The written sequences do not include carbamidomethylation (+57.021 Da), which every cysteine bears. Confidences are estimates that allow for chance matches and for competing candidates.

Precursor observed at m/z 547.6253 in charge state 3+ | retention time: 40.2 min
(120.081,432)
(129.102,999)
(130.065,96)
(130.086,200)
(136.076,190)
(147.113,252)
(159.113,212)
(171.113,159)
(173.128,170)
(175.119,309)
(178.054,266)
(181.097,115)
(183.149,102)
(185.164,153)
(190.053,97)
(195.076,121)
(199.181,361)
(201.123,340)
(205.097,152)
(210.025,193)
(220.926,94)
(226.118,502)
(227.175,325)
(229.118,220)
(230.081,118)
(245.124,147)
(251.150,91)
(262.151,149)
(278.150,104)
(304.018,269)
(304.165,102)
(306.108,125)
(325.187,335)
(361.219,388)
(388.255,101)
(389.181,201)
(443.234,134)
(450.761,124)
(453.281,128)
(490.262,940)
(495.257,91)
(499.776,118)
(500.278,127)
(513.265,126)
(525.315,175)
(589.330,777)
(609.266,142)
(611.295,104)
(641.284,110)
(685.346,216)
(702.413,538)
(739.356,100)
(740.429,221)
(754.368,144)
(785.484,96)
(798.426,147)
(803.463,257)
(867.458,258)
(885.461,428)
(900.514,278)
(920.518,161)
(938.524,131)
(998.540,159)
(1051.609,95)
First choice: NPQGFVLSLCHLQK (very strong, 99%)
PTMs: only the fixed ones
Molecular formula: C73H117N21O20S
Precursor error: +2.2 ppm
Share of listed intensity explained: 27%
Protein: Growth factor receptor-bound protein 7 (GRB7, Q14451)
Protein positions: 463-476
Order not fixed by the main ion series: N1-V6, L12-Q13
Fragment ions: imm F = 120.081, y(1)-H2O = 129.102, y(1)-NH3 = 130.086, y(1) = 147.113, b(2)-NH3 = 195.076, int(GFV) = 304.165, y(3) = 388.255, y(7)++ = 443.234, y(8)++ = 499.776, y(8)++ iso1 = 500.278, y(4) = 525.315, y(5) = 685.346, y(6) = 798.426, y(7)-H2O = 867.458, y(7) = 885.461, y(8) = 998.540
Probably mixed in: KVPQVSTPTLVEVSR (3+), giving y(1) = 175.119, y(2) = 262.151, y(3) = 361.219, b(4) = 453.281, y(4) = 490.262, y(5) = 589.330, y(6) = 702.413, b(7) = 740.429, y(7) = 803.463, y(8) = 900.514, b(9) = 938.524, b(10) = 1051.609

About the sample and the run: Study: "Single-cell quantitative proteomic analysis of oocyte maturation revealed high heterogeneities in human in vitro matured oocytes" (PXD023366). The analysed material came from Homo sapiens. Sample details: material: oocyte (single cell); time: metaphase II; treatment: in vitro maturation. The protease here was trypsin. The instrument was Q Exactive HF, and the fragmentation method was HCD.